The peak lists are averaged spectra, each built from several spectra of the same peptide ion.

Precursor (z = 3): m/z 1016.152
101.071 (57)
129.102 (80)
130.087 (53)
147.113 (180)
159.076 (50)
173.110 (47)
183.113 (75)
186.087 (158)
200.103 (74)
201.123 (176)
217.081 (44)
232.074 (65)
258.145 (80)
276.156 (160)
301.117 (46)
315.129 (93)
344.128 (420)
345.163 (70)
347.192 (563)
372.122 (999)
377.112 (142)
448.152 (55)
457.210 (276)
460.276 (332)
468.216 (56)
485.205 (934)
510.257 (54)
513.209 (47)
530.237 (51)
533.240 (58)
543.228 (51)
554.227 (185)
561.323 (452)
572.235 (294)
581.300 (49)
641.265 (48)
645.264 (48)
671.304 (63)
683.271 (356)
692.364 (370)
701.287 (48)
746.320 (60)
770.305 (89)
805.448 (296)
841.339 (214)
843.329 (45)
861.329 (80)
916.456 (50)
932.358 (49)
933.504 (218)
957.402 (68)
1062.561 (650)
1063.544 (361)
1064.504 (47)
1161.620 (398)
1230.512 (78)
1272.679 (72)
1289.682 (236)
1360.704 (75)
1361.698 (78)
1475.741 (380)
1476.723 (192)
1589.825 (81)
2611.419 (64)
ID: C[Pyro-carbamidomethyl]DILSEC[Carbamidomethyl]ALNADLIDAQVEQLMTLAEK
Probability correct: 0.99
Could also be: none close
Theoretical neutral mass: 3045.4345 Da | Bonds covered: 18 of 26 | Protein: Regulator of ribonuclease activity B (rraB, P0AF90) | Location: 77-103
Identified fragments: 372.12 b3; 485.21 b4; 347.19 y3; 561.32 y5; 344.13 a3; 1161.62 y10; 1475.74 y13; 692.36 y6; 683.27 b6-H2O; 460.28 y4; 805.45 y7; 572.24 b5; 457.21 a4; 1289.68 y11; 933.50 y8; 1476.72 y13 iso1; 554.23 b5-H2O; 147.11 y1; 201.12 internal-LS; 276.16 y2; 186.09 internal-NA; 377.11 internal-SEC[Carbamidomethyl]; 315.13 internal-DAQ; 129.10 y1-H2O; 258.15 y2-H2O; 1361.70 y12 iso1; 1230.51 b11; 1360.70 y12; 183.11 internal-LS-H2O; 200.10 internal-AQ; 345.16 internal-C[Carbamidomethyl]AL; 232.07 internal-C[Carbamidomethyl]A; 101.07 immonium Q; 448.15 internal-SEC[Carbamidomethyl]A; 130.09 y1-NH3; 932.36 b8; 701.29 b6; 301.12 internal-NAD; 217.08 internal-SE

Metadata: Sample source (organism): Escherichia coli. Fragmentation type: HCD.